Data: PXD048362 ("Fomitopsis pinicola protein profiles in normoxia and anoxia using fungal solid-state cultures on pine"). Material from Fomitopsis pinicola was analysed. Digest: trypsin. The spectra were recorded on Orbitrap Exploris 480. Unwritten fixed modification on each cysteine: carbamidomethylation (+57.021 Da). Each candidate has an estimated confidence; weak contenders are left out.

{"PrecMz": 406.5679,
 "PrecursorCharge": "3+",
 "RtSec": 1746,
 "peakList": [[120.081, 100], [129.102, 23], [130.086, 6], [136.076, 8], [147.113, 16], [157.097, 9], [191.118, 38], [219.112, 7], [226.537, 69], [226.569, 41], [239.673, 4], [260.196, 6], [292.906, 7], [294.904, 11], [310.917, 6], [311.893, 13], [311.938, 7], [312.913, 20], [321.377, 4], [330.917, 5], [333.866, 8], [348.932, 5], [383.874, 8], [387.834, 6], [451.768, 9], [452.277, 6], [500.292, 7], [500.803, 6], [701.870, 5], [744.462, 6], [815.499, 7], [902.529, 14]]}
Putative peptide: FAPSANKIELK
Certainty: secure, 99%
Formula: C56H92N14O16; Calculated mass: 1216.6816 Da; Backbone bonds with an ion: 6 of 10; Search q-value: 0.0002; Protein match: RNA helicase (FOMPIDRAFT_1029640, S8E9E5); Protein positions: 295-305; Order not fixed by the main ion series: F1-A2, N6-E9
Marked peaks:
120.081	imm. F
129.102	y1-H2O
130.086	y1-NH3
147.113	y1
191.118	a2
219.112	b2
260.196	y2
333.866	y9^3
451.768	y8^2
500.292	y9^2
744.462	y6
815.499	y7
902.529	y8